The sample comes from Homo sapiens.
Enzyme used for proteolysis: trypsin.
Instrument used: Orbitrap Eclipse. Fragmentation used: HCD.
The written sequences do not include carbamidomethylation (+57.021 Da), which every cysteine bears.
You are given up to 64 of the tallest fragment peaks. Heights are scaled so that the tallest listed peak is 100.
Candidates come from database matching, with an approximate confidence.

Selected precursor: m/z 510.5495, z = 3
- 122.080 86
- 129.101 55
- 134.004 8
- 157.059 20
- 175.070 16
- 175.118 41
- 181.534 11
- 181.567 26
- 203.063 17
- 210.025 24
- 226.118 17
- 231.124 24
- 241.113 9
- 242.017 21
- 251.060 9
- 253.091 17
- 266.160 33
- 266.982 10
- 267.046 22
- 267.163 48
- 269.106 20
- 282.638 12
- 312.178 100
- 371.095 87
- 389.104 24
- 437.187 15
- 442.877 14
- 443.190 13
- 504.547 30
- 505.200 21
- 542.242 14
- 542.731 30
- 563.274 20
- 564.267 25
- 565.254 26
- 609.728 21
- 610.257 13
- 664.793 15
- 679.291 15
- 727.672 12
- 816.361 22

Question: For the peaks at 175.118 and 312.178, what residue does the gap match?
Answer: Subtraction gives 137.060, which matches the residue mass of histidine (H) (137.059).

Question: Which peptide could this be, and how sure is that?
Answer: SDDKHMHDHN[+0.9840]HR
Certainty: secure, 98%

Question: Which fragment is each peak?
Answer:
175.070,a2
175.118,y1
203.063,b2
282.638,y4 2+
312.178,y2
504.547,precursor-H2O 3+
542.731,y8 2+
564.267,y4
609.728,b10 2+
679.291,y5
816.361,y6

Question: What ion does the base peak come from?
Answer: The peak at m/z 312.178 belongs to y2, i.e. the last 2 residues (HR), charge 1+.

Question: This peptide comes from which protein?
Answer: Zinc transporter ZIP10 (SLC39A10, Q9ULF5), residues 166 to 177.

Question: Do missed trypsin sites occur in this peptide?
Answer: Yes, 1: after K4.

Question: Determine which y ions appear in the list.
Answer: y1, y2, y4, y5, y6 and y8.